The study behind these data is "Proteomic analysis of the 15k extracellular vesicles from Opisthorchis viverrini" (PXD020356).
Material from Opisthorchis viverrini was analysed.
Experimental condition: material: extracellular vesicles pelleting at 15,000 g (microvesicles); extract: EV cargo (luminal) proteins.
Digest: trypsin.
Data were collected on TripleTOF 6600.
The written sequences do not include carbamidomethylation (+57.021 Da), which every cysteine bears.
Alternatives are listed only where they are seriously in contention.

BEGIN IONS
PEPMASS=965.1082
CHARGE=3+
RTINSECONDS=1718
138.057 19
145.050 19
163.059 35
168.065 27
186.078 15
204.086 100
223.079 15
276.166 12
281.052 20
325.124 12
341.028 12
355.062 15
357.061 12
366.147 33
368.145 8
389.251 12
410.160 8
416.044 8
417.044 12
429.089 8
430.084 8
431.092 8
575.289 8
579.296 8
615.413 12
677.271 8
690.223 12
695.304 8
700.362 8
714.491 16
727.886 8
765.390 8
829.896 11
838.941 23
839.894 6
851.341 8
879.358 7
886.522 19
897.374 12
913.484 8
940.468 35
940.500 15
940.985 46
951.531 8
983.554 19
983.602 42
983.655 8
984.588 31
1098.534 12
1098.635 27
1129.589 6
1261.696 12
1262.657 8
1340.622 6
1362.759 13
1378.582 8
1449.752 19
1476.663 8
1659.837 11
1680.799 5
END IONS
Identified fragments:
  276.166 y2+ +TR
  389.251 y3+ +I
  615.413 y5+ +LL
  714.491 y6+ +V
  886.522 y8+ +GD
  983.602 y9+ +P
  1098.635 y10+ +D
  1261.696 y11+ +Y
  1449.752 y13+ +ST
  677.271 b6-NH3+
  138.057 HexNAc fragment oxonium
  168.065 HexNAc-2H2O oxonium
  186.078 HexNAc-H2O oxonium
  204.086 HexNAc oxonium
  838.941 Y0++
  940.500 Y1++
Leading candidate: IN[+1216.4229]STYDPGDVLLITR [high, 90%]
Monoisotopic mass: 2892.3010 Da; Intensity explained: 40%; Backbone bonds with an ion: 9 of 14; Taxon: Opisthorchis viverrini; Measured neutral mass: 2892.303 Da; Stretches of unproven order: I1-N2, S3-T4, G8-D9, T14-R15